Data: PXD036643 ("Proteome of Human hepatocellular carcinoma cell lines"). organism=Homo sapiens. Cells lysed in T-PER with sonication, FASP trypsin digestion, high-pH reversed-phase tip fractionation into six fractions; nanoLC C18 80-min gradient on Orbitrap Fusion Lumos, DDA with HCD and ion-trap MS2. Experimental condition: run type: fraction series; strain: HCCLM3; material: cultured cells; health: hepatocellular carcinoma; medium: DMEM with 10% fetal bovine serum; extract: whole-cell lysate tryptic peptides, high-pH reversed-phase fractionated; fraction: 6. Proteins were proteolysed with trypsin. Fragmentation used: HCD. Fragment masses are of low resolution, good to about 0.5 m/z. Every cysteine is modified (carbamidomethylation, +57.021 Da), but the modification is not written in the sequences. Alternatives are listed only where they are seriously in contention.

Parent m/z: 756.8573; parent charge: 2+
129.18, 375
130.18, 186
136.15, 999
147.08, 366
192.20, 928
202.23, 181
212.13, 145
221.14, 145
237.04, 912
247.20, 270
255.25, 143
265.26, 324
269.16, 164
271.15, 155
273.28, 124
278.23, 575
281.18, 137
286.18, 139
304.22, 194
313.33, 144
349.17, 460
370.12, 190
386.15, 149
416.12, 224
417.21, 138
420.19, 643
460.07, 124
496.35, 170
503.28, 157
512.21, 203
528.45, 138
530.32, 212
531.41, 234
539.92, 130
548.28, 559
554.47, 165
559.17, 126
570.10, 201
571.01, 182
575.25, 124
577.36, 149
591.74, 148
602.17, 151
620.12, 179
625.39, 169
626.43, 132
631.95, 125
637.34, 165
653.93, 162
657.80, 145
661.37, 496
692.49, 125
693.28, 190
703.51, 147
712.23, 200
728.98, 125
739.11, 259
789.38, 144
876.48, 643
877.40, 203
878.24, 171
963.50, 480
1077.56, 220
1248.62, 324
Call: YTGNNSSQIQAAMK
Assignment confidence: very high
PTMs: none; Mass error: -2.5 ppm; Explained intensity: 46%; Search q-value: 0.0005; From protein: Mitochondrial import receptor subunit TOM70 (TOMM70, O94826); Protein's organism: Homo sapiens
Ion assignments:
a2 237.04
y4 420.19
y8 876.48
y2 278.23
y5 548.28
y6 661.37
y9 963.50
y3 349.17
y1-H2O 129.18
y1 147.08
b2 265.26
y12 1248.62
b2-H2O 247.20
y10 1077.56
y5-H2O 530.32
y8 isotope 877.40
b3-H2O 304.22
b6 637.34
y7 789.38